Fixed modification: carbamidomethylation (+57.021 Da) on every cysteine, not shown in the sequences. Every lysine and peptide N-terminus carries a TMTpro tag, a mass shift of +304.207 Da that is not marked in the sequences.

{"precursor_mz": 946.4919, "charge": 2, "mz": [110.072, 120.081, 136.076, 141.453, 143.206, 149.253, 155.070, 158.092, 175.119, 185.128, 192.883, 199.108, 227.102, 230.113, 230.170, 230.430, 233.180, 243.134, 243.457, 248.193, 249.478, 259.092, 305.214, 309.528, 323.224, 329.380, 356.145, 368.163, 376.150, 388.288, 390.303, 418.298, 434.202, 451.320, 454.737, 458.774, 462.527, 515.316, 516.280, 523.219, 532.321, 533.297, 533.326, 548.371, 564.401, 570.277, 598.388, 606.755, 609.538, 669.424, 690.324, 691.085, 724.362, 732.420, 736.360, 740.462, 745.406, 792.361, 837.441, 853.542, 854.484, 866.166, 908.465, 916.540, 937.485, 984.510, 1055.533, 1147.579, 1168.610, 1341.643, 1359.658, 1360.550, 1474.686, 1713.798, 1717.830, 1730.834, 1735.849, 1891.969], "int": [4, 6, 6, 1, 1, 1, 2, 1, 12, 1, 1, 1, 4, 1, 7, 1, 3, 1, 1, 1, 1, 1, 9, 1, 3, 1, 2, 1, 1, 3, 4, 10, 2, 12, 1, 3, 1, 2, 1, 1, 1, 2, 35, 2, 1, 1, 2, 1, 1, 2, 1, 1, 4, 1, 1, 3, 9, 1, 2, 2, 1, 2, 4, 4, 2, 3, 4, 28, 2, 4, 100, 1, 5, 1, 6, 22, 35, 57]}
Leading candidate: LDPDYFISSVFER
Conf.: 99%
Modifications: only the fixed ones; Formula: C82[13C]7H131N17[15N]2O26; Share of listed intensity explained: 66%; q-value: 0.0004; Protein: E3 ubiquitin-protein ligase (UBR3, A0A9F2R620); Location: 582-594; Species: Python bivittatus; Observed mass: 1890.969 Da
Matched peaks: {"Imm-F": 120.081, "Imm-Y": 136.076, "y1-NH3": 158.092, "y1": 175.119, "whole tag": 305.214, "int. PDY": 376.150, "a1": 390.303, "b1": 418.298, "y3-NH3": 434.202, "b2-H2O": 515.316, "int. PDYF": 523.219, "b2": 533.326, "y6": 724.362, "b4": 745.406, "y7": 837.441, "b5": 908.465, "precursor-H2O^2": 937.485, "y8": 984.510, "b6": 1055.533, "y9": 1147.579, "b7": 1168.610, "y11-H2O": 1341.643, "y11": 1359.658, "y12": 1474.686, "precursor": 1891.969}

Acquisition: Species of origin: Python bivittatus. Sample conditions: material: heart ventricle tissue; mixed: pooled feeding timepoints (TMT multiplex). Digestion was done with trypsin. The data come from Q Exactive HF-X. The software merged each recognised isotope cluster into one peak at charge 1.